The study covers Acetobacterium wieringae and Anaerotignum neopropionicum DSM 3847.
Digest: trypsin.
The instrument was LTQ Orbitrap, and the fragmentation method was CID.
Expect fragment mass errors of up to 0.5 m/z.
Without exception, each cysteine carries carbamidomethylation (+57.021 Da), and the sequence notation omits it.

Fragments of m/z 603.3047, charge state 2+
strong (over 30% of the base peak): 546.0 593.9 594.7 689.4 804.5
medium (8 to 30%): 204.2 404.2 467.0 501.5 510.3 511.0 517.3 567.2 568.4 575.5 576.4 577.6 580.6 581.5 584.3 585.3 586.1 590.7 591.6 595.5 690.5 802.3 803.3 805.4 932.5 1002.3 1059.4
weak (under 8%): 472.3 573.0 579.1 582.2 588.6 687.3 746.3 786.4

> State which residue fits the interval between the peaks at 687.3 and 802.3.
The gap amounts to 115.0; the matching residue is aspartate (D) at residue mass 115.0.

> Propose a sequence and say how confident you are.
DASKDLGDTVGK
Posterior probability: 99%

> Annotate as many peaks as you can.
204.2: y2, 404.2: y4, 467.0: y9^2, 510.3: y10^2, 517.3: b5, 546.0: y11^2, 576.4: y6, 577.6: y6 isotope, 594.7: precursor-H2O^2, 687.3: b7, 689.4: y7, 690.5: y7 isotope, 786.4: y8-H2O, 802.3: b8, 803.3: b8 isotope, 804.5: y8, 805.4: y8 isotope, 932.5: y9, 1002.3: b10, 1059.4: b11